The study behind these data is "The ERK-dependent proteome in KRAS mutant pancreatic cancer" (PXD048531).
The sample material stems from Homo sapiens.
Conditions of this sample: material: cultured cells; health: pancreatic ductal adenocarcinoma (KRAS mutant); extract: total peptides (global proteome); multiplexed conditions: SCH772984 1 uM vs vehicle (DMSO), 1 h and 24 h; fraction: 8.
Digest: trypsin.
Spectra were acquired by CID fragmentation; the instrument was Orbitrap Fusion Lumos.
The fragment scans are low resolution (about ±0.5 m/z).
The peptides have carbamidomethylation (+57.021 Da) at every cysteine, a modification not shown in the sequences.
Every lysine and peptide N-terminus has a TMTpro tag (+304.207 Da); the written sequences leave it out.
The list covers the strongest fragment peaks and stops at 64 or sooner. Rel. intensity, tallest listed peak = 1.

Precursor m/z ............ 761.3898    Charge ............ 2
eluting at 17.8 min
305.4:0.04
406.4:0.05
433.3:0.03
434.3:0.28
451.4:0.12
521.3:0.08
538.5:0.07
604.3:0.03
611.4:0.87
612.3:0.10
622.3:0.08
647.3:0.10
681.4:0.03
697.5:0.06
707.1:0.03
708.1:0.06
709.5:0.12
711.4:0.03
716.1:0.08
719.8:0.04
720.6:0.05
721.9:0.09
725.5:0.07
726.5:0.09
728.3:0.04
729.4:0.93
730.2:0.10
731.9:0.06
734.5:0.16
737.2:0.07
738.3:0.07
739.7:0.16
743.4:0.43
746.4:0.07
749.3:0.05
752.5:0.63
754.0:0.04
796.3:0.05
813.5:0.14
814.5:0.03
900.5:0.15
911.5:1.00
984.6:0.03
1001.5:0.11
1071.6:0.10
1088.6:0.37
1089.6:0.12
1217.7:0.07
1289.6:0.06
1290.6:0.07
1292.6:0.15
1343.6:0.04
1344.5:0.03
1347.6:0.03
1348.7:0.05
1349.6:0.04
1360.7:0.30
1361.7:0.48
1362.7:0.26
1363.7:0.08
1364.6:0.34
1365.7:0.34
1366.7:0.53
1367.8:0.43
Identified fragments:
  451.4 y1
  611.4 y2
  726.5 y3
  813.5 y4
  900.5 y5
  1001.5 y6
  1088.6 y7
  434.3 b1
  521.3 b2
  622.3 b3
  709.5 b4
  911.5 b6
  433.3 y1-H2O
  604.3 b3-H2O
  406.4 a1
  681.4 a4
  1071.6 b7 or y7-NH3
  752.5 prec-H2O^2+
  612.3 y2 isotope
  814.5 y4 isotope
  1089.6 y7 isotope
Putative peptide: ESTSSDCK
Confidence: 0.99
Formula: C49[13C]14H106N12[15N]4O24S
Calculated mass: 1520.7638 Da
Explained intensity: 42%
From protein: Zinc finger protein 609 (ZNF609, O15014)
Location: 1185-1192
Protein's organism: Homo sapiens
Measured neutral mass: 1520.765 Da